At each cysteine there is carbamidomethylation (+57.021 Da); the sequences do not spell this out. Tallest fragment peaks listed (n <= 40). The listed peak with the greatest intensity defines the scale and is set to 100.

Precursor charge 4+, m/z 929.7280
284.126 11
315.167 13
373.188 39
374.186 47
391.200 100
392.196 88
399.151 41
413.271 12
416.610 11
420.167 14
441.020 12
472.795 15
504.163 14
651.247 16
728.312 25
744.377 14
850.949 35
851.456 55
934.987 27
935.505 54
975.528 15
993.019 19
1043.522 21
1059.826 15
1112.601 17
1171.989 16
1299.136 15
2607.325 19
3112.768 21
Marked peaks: none
ID: unknown
Neutral mass: 3714.883 Da

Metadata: The digestion used trypsin. Peptide fragmentation: HCD.